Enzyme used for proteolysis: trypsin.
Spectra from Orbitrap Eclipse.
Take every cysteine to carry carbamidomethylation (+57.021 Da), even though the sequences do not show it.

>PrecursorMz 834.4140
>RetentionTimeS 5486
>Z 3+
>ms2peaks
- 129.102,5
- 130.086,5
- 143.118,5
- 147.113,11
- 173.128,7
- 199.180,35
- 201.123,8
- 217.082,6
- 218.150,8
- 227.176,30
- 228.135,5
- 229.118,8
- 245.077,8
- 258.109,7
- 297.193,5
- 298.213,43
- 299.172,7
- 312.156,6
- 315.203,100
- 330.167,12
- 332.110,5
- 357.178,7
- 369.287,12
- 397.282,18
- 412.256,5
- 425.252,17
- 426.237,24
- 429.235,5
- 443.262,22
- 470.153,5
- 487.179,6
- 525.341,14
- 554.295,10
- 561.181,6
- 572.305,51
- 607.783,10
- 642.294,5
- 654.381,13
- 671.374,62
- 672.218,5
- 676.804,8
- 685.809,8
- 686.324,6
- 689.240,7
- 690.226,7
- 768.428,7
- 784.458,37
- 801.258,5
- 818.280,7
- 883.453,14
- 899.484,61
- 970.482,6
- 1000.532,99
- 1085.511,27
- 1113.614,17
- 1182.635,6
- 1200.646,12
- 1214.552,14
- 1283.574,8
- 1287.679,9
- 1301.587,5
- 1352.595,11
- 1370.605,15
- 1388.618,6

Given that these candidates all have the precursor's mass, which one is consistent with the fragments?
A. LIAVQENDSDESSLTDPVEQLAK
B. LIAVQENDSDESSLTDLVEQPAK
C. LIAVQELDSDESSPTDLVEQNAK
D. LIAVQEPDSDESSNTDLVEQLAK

B. Compare the matched b and y ions: 20 for A, 24 for B, 7 for C and 7 for D.

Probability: 0.99
Matched peaks: y3+ at 315.20; y9+ at 1000.53; y6+ at 671.37; y8+ at 899.48; y5+ at 572.31; b3+ at 298.21; y7+ at 784.46; a2+ at 199.18; b2+ at 227.18; b10+ at 1085.51; y4-NH3+ at 426.24; y4+ at 443.26; b4+ at 397.28; y10+ at 1113.61; y4-H2O+ at 425.25; b13-H2O+ at 1370.61; b11+ at 1214.55; b8+ at 883.45; b5+ at 525.34; b6+ at 654.38; y11+ at 1200.65; a4+ at 369.29; internal LTD at 330.17; y1+ at 147.11; y5-H2O+ at 554.30; y12+ at 1287.68; y2-NH3+ at 201.12; b12-H2O+ at 1283.57; y2+ at 218.15; internal DL at 229.12; internal DE at 245.08; internal VQE at 357.18; internal QE at 258.11; b7+ at 768.43; internal AVQ at 299.17; b9+ at 970.48; internal QEND at 487.18; internal ES at 217.08; b13+ at 1388.62; internal LTD-H2O at 312.16; y11-H2O+ at 1182.64; internal TDLV at 429.24; y1-NH3+ at 130.09; y3-H2O+ at 297.19; y1-H2O+ at 129.10; internal SDE at 332.11; b12+ at 1301.59; internal VQ at 228.14; internal IAVQ at 412.26